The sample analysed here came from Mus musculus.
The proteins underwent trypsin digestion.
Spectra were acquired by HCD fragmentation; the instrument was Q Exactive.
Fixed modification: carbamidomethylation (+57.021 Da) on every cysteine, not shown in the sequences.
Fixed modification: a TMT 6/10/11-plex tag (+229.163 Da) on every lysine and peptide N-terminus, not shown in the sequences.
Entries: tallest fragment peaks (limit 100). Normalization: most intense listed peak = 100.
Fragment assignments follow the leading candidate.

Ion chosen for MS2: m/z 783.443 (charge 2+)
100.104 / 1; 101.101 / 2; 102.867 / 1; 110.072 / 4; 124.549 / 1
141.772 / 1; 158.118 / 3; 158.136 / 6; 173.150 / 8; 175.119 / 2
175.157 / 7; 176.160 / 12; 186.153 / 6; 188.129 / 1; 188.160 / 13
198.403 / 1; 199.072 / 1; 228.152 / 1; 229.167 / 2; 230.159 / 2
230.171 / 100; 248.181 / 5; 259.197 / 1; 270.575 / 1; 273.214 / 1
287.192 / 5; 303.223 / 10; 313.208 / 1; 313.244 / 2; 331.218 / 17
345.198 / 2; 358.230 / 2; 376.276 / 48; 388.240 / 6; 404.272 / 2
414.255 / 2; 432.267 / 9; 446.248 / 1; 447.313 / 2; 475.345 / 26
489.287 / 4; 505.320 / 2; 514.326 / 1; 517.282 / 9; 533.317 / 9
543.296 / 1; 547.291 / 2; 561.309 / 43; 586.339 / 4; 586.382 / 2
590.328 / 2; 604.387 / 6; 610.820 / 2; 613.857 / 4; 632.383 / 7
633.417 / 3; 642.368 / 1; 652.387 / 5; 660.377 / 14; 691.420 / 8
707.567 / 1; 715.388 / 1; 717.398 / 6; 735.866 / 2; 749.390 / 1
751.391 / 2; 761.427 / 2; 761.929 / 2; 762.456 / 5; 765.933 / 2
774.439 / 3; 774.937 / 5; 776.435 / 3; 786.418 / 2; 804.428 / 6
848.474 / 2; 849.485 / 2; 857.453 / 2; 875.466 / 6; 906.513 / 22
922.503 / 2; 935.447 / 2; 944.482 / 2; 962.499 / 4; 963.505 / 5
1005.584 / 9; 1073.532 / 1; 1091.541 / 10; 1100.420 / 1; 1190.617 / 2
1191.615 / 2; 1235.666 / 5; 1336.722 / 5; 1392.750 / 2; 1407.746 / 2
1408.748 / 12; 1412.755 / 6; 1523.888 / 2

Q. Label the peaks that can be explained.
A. y1 +K (376.276), y2 +V (475.345), y3 +E (604.387), y4 +S (691.420), y5 +A (762.456), y6 +S (849.485), y7 +G (906.513), y8 +V (1005.584), y10 +TE (1235.666), b1 +T (331.218), b2 +T (432.267), b3 +E (561.309), b4 +V (660.377), b5 +G (717.398), b6 +S (804.428), b7 +A (875.466), b8 +S (962.499), b9 +E (1091.541), b10 +V (1190.617), y3-H2O (586.382), b2-H2O (414.255), b3-H2O (543.296), b4-H2O (642.368), b6-H2O (786.418), b7-H2O (857.453), b8-H2O (944.482), b9-H2O (1073.532), a1 (303.223), a2 (404.272), a3 (533.317), a4 (632.383), a6 (776.435), p-H2O^2+ (774.439), p-NH3^2+ (774.937), intact tag (230.171), b8 isotope (963.505), b10 isotope (1191.615)

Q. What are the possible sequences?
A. TTEVGSASEVK - almost certain, 99%

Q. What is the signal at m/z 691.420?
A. m/z 691.420: y4, the last 4 residues (SEVK), charge 1+.

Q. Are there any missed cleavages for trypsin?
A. No, none.

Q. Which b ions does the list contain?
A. b1, b2, b3, b4, b5, b6, b7, b8, b9 and b10.